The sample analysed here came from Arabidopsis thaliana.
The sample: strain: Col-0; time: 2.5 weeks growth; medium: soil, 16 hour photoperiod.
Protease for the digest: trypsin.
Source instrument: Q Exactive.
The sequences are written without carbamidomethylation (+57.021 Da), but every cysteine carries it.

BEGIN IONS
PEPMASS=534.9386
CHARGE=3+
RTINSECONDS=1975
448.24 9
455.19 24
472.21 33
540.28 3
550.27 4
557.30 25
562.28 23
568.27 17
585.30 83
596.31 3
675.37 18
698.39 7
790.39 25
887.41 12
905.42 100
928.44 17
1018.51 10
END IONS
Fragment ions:
* 448.24 = y4
* 562.28 = y5
* 675.37 = y6
* 790.39 = y7
* 905.42 = y8
* 1018.51 = y9
* 472.21 = b5
* 585.30 = b6
* 698.39 = b7
* 928.44 = b9
* 887.41 = y8-H2O
* 455.19 = b5-NH3
* 568.27 = b6-NH3
* 557.30 = a6
Candidate peptides:
- KGDGNILDDLNEATK [99%]
Monoisotopic mass: 1601.7897 Da
Error: +2.7 ppm
Intensity explained: 98%
Neutral mass: 1601.794 Da
Cleavage: one end was not made by the enzyme